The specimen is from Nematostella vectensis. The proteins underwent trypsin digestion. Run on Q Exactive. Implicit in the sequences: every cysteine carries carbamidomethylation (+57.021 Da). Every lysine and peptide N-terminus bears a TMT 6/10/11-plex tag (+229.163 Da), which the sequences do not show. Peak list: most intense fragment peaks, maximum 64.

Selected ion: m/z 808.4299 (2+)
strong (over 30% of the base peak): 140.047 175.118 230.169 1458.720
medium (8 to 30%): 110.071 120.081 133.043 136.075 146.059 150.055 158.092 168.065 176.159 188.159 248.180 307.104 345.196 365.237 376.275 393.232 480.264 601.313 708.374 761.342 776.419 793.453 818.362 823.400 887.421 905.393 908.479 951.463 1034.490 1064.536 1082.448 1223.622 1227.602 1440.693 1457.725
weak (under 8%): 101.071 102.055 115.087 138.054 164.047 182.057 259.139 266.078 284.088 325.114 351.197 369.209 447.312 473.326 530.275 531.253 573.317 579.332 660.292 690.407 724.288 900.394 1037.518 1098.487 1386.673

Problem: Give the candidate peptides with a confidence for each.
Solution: YSVEDQIYITR
Estimated probability: 0.99

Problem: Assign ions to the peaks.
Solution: 175.118: y1 | 793.453: y6 | 908.479: y7 | 1037.518: y8 | 1223.622: y10 | 393.232: b1 | 480.264: b2 | 579.332: b3 | 708.374: b4 | 823.400: b5 | 951.463: b6 | 1064.536: b7 | 1227.602: b8 | 158.092: y1-NH3 | 259.139: y2-NH3 | 365.237: a1 | 101.071: Imm-Q | 102.055: Imm-E | 136.075: Imm-Y | 230.169: cleaved tag

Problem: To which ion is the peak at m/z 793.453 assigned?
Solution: m/z 793.453 represents y6, namely the last 6 residues (QIYITR), charge 1+.

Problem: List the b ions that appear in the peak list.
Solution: b1, b2, b3, b4, b5, b6, b7 and b8.